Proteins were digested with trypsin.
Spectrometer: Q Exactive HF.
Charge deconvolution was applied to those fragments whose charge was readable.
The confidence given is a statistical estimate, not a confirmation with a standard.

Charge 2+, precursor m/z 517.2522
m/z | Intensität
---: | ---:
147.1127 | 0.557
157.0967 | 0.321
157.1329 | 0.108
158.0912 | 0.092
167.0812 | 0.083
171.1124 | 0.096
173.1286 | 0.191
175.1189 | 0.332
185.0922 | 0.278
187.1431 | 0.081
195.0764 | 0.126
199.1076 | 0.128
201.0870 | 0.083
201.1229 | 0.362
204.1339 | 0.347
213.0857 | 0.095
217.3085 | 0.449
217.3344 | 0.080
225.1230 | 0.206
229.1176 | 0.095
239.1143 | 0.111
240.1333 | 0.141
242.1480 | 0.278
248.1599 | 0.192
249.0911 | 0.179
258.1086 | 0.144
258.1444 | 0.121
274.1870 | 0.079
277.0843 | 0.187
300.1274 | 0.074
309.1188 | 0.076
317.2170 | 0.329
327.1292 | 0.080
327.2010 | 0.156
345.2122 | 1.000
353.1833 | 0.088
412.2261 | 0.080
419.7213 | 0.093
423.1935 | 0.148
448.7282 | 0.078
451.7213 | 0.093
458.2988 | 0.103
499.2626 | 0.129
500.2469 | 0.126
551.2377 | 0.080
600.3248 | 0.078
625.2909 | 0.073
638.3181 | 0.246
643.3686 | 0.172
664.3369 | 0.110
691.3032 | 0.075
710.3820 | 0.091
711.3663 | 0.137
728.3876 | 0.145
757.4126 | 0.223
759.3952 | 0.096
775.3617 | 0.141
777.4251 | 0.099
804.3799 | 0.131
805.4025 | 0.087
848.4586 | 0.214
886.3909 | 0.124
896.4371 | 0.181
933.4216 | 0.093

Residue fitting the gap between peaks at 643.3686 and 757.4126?
A gap of 114.0440 fits asparagine (N), residue mass 114.0429.

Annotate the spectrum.
| m/z | ion |
|---|---|
| 345.2122 | y(3)+ |
| 147.1127 | y(1)+ |
| 757.4126 | y(7)+ |
| 248.1599 | y(2)+ |
| 277.0843 | b(2)+ |
| 249.0911 | a(2)+ |
| 643.3686 | y(6)+ |
| 327.2010 | y(3)-H2O+ |
| 458.2988 | y(4)+ |
| 213.0857 | b(2)-CH4SO+ |
| 327.1292 | b(3)-CH4SO+ |
| 300.1274 | internal-NAN |
| 625.2909 | b(6)-CH4SO+ |

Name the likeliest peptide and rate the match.
M[Oxidation]ENANLPTK
Posterior probability: 99%

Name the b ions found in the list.
b2.

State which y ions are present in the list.
y1, y2, y3, y4, y6 and y7.

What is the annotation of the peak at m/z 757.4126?
The ion at m/z 757.4126 is y(7)+, corresponding to the last 7 residues (NANLPTK), charge 1+.